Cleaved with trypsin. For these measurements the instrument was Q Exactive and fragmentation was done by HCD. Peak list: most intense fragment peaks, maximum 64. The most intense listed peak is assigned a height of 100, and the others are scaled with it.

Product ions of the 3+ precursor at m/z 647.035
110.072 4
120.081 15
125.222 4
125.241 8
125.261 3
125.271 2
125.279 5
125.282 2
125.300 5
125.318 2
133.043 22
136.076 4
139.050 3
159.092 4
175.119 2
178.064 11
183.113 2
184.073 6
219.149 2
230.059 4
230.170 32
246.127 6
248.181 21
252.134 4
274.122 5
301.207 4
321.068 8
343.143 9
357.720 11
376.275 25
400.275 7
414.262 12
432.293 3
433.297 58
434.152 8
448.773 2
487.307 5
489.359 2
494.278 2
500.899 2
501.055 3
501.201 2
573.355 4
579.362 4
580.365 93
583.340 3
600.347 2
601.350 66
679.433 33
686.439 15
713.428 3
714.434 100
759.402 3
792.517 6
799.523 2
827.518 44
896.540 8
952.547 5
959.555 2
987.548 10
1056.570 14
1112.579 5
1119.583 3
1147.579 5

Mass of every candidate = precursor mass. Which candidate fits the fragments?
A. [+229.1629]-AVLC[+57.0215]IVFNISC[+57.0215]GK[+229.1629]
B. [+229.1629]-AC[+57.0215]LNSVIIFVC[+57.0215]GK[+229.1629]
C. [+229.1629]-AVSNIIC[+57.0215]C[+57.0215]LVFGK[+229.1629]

Option C. Totals of matched b and y ions: 4 for A, 5 for B and 15 for C.

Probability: 99%
Annotation: 376.275 -> y1+, 433.297 -> y2+, 580.365 -> y3+, 679.433 -> y4+, 792.517 -> y5+, 952.547 -> y6+, 1112.579 -> y7+, 301.207 -> b1+, 400.275 -> b2+, 487.307 -> b3+, 601.350 -> b4+, 714.434 -> b5+, 827.518 -> b6+, 987.548 -> b7+, 1147.579 -> b8+, 583.340 -> b4-H2O+, 573.355 -> a4+, 686.439 -> a5+, 799.523 -> a6+, 959.555 -> a7+, 1119.583 -> a8+, 246.127 -> internal IC[+57.0215]-CO, 274.122 -> internal IC[+57.0215], 321.068 -> internal C[+57.0215]C[+57.0215], 434.152 -> internal IC[+57.0215]C[+57.0215], 120.081 -> Imm-F, 133.043 -> Imm-C(cam), 230.170 -> intact tag